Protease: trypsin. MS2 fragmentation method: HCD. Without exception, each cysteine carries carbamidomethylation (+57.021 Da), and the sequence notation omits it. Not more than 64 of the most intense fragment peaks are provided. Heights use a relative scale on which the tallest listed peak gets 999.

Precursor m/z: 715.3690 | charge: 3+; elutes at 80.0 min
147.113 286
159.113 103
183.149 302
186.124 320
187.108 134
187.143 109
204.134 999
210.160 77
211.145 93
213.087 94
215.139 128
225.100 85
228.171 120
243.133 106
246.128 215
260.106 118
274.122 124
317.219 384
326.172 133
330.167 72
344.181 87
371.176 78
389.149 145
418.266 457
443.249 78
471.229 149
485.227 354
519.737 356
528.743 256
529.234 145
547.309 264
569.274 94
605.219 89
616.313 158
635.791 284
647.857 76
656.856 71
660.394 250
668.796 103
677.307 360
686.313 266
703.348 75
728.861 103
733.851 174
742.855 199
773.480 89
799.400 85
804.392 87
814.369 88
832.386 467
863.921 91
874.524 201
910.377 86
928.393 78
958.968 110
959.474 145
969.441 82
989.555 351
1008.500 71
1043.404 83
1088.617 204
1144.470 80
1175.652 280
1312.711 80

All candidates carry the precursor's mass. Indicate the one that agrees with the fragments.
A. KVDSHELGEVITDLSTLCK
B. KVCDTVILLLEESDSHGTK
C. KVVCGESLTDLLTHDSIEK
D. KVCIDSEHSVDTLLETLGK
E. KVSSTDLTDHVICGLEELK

Best fit: D
Series b and y, matched ions: 4 for A, 5 for B, 4 for C, 28 for D and 5 for E.

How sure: high, 99%
Annotation:
147.113,y1
159.113,y3(2+)
186.124,y2-H2O
187.108,y2-NH3
187.143,int TL-CO
204.134,y2
210.160,b2-H2O
211.145,b2-NH3
215.139,int TL
225.100,int HS
228.171,b2
243.133,int LE
246.128,int CI-CO
260.106,int VC
274.122,int CI
317.219,y3
326.172,int LET-H2O
330.167,int DTL
344.181,int LET
371.176,b3-NH3
389.149,int CID
418.266,y4
443.249,int DTLL
485.227,b8(2+)
519.737,b9-H2O(2+)
528.743,b9(2+)
547.309,y5
569.274,b10-H2O(2+)
616.313,b5
635.791,b11(2+)
647.857,y12-H2O(2+)
656.856,y12(2+)
660.394,y6
677.307,b12-H2O(2+)
686.313,b12(2+)
703.348,b6
733.851,b13-H2O(2+)
742.855,b13(2+)
773.480,y7
799.400,b14(2+)
804.392,a7
814.369,b7-H2O
832.386,b7
863.921,b15(2+)
874.524,y8
958.968,y17(2+)
959.474,y17(2+) 13C
969.441,b8
989.555,y9
1008.500,y18(2+)
1088.617,y10
1175.652,y11
1312.711,y12